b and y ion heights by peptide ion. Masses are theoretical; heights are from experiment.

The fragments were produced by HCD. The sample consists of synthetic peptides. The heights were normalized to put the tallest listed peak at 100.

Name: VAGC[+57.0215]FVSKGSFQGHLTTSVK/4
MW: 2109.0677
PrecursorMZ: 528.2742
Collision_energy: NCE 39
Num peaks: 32
147.113 100 y1
171.113 55 b2
228.134 8 b3
246.181 25 y2
333.213 21 y3
388.165 5 b4
393.229 17 y7^2
421.740 7 y8^2
434.261 29 y4
492.932 6 y14^3
525.954 5 y15^3
535.233 5 b5
535.309 48 y5
559.304 6 y10^2
574.977 7 y16^3
602.820 6 y11^2
628.321 7 y17^3
631.330 30 y12^2
648.393 47 y6
671.007 6 y19^3
695.378 31 y13^2
738.894 51 y14^2
785.452 18 y7
788.428 22 y15^2
842.473 48 y8
861.962 15 y16^2
970.532 10 y9
1117.600 13 y10
1204.632 8 y11
1261.654 36 y12
1389.749 5 y13
1476.781 5 y14

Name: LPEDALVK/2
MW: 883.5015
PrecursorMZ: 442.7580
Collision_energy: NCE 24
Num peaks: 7
147.113 6 y1
211.144 5 b2
386.216 100 y7^2
526.251 3 b5
545.329 3 y5
674.372 13 y6
771.425 30 y7

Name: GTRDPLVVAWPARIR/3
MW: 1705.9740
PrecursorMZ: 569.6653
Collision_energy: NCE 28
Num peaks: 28
158.092 3 b3^2
159.076 6 b2
175.119 54 y1
288.203 7 y2
306.701 26 y5^2
315.178 7 b3
370.208 13 b7^2
399.740 17 y6^2
419.743 19 b8^2
430.204 30 b4
435.259 16 y7^2
455.261 12 b9^2
484.793 13 y8^2
534.327 4 y9^2
548.301 31 b10^2
612.394 68 y5
632.346 3 b12^2
639.396 100 y11^2
640.341 15 b6
696.909 15 y12^2
710.396 14 b13^2
739.410 38 b7
766.938 27 b14^2
798.473 9 y6
838.478 15 b8
869.510 7 y7
909.515 36 b9
1095.595 10 b10

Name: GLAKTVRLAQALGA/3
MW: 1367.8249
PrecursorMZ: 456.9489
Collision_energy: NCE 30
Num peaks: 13
147.076 86 y2
171.113 24 b2
242.150 13 b3
260.160 5 y3
363.735 4 b7^2
455.795 12 b9^2
519.825 69 b10^2
555.343 100 b11^2
570.361 4 b6
611.885 9 b12^2
640.396 7 b13^2
726.462 6 b7
1109.679 12 b11

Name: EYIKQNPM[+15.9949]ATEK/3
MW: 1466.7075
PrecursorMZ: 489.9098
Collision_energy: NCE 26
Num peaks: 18
147.113 5 y1
276.155 2 y2
293.113 4 b2
346.668 100 y6^2
377.203 5 y3
403.689 1 y7^2
448.240 19 y4
467.719 1 y8^2
531.766 31 y9^2
534.292 1 b4
588.308 21 y10^2
595.276 10 y5
662.351 4 b5
669.840 3 y11^2
692.328 24 y6
776.394 4 b6
806.371 3 y7
934.430 4 y8

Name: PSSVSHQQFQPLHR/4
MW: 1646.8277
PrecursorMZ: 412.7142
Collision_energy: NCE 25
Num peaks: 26
156.593 2 y2^2
175.119 10 y1
185.092 8 b2
261.661 25 y4^2
298.145 4 b6^2
312.178 34 y2
362.175 6 b7^2
371.193 3 b4
425.262 15 y3
426.204 42 b8^2
458.225 2 b5
488.588 6 y12^3
499.738 26 b9^2
517.599 13 y13^3
522.315 100 y4
527.283 2 y8^2
563.767 19 b10^2
595.283 3 b6
639.329 5 y10^2
650.373 4 y5
688.863 3 y11^2
723.342 2 b7
732.379 2 y12^2
797.442 2 y6
851.401 3 b8
998.469 2 b9

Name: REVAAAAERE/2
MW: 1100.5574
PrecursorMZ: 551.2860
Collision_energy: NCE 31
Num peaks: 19
148.060 19 y1
286.151 17 b2
299.669 4 b6^2
304.162 55 y2
335.188 6 b7^2
385.219 8 b3
399.709 3 b8^2
433.204 3 y3
456.257 6 b4
477.759 100 b9^2
527.294 19 b5
575.278 8 y5
598.331 34 b6
646.315 9 y6
669.368 37 b7
717.353 16 y7
798.410 54 b8
816.421 24 y8
945.464 28 y9

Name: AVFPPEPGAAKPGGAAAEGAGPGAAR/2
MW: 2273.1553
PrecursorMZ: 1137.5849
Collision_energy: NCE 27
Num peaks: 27
171.113 1 b2
175.119 1 y1
318.181 3 b3
415.234 2 b4
512.287 1 b5
528.289 2 y6
641.329 4 b6
656.347 5 y8
785.390 1 y9
817.424 19 y20^2
856.427 2 y10
866.441 2 b9
881.945 2 y21^2
930.472 2 y22^2
937.478 3 b10
978.998 86 y23^2
979.492 100 b23^2
1052.532 20 y24^2
1065.573 3 b11
1112.544 1 y14
1209.597 19 y15
1337.692 3 y16
1408.729 3 y17
1618.822 2 b18
1633.840 11 y20
1859.936 3 y22
1956.989 2 y23

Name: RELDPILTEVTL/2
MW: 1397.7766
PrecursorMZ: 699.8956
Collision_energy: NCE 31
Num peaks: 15
132.102 7 y1
233.150 55 y2
362.703 13 b6^2
419.245 21 b7^2
461.261 23 y4
469.769 21 b8^2
514.262 59 b4
534.290 5 b9^2
611.315 16 b5
634.348 22 b11^2
724.399 76 b6
837.483 69 b7
938.531 25 b8
1067.573 100 b9
1166.642 44 b10

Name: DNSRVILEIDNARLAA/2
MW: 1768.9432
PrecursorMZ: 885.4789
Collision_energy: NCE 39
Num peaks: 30
161.092 8 y2
230.077 42 b2
317.109 9 b3
430.277 8 y4
464.248 5 b8^2
473.210 28 b4
501.314 9 y5
520.790 2 b9^2
572.279 10 b5
615.357 100 y6
670.844 4 b12^2
685.363 16 b6
727.428 4 y13^2
730.384 12 y7
748.894 17 b13^2
770.944 5 y14^2
798.447 21 b7
805.436 3 b14^2
827.965 62 y15^2
840.955 5 b15^2
843.468 29 y8
927.489 42 b8
972.511 26 y9
1040.573 21 b9
1085.595 38 y10
1155.600 44 b10
1198.679 24 y11
1269.643 7 b11
1297.747 14 y12
1340.680 4 b12

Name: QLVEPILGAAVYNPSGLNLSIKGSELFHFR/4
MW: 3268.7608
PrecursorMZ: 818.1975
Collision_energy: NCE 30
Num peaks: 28
175.119 7 y1
242.150 22 b2
341.218 9 b3
459.246 3 y3
470.261 7 b4
606.315 4 y4
634.679 27 y17^3
672.694 5 y18^3
680.398 17 b6
717.399 4 y12^2
719.399 4 y5
774.420 10 y13^2
807.429 4 y22^3
826.436 4 y23^3
850.503 15 b8
859.473 11 y15^2
902.989 10 y16^2
921.540 8 b9
935.473 4 y7
951.515 100 y17^2
992.578 27 b10
1008.537 61 y18^2
1090.068 52 y19^2
1120.590 12 y9
1139.603 14 y20^2
1175.121 8 y21^2
1239.150 6 y23^2
1295.693 4 y24^2

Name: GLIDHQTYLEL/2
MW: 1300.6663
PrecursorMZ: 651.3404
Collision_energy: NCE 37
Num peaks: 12
132.102 84 y1
171.113 10 b2
261.145 4 y2
383.198 6 b7^2
536.283 43 b5
537.292 5 y4
664.341 66 b6
765.389 86 b7
766.398 26 y6
928.452 100 b8
1041.536 31 b9
1170.579 7 b10

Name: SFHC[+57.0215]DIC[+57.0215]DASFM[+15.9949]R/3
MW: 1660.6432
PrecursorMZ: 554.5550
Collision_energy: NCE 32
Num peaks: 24
175.119 16 y1
235.115 7 y3^2
278.631 6 y4^2
314.150 1 y5^2
322.154 15 y2
324.116 22 b5^2
372.167 28 b3
380.658 8 b6^2
451.678 6 y7^2
460.673 3 b7^2
469.223 35 y3
518.187 7 b8^2
532.197 12 b4
553.705 1 b9^2
556.255 78 y4
597.221 1 b10^2
627.292 40 y5
647.224 100 b5
742.319 51 y6
760.308 51 b6
902.349 13 y7
920.339 4 b7
1035.366 10 b8
1106.403 2 b9

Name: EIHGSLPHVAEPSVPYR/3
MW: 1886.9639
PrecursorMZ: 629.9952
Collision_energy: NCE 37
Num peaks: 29
175.119 24 y1
243.134 3 b2
338.182 1 y2
359.698 5 y6^2
367.695 3 b7^2
380.193 13 b3
435.235 26 y3
436.225 25 b8^2
437.214 7 b4
485.759 4 b9^2
521.277 2 b10^2
524.246 6 b5
577.801 6 y10^2
585.799 1 b11^2
621.336 12 y5
626.328 6 y11^2
637.330 21 b6
718.388 100 y6
734.383 12 b7
754.896 1 y14^2
823.426 2 y15^2
847.431 17 y7
857.433 1 b16^2
871.442 4 b8
918.468 61 y8
1017.536 22 y9
1154.595 4 y10
1170.590 1 b11
1251.648 6 y11